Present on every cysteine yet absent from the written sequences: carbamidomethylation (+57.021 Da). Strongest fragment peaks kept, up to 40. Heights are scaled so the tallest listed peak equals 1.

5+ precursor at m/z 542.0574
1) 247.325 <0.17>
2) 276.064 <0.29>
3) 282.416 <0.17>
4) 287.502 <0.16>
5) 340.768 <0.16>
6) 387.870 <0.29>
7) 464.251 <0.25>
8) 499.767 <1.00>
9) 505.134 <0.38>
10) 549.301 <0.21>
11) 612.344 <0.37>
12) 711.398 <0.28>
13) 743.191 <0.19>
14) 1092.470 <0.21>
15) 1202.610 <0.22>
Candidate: CDNDITEKELEDFVASEVAEHKK
How sure: probable
Monoisotopic mass: 2705.2490 Da; Precursor mass error: +0.6 ppm; Matched intensity: 57%; Bonds covered: 6 of 22; Protein: Luciferin 4-monooxygenase (TRIADDRAFT_1761, B3RXG5); Measured neutral mass: 2705.251 Da
Identified fragments:
b2 276.064
y8++ 464.251
y9++ 499.767
b4 505.134
y10++ 549.301
y5 612.344

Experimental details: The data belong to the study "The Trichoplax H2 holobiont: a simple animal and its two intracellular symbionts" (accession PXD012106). Derived from Trichoplax sp. H2. Conditions of this sample: material: whole animals. For digestion, trypsin was used. Fragmentation by HCD; spectra measured on Q Exactive.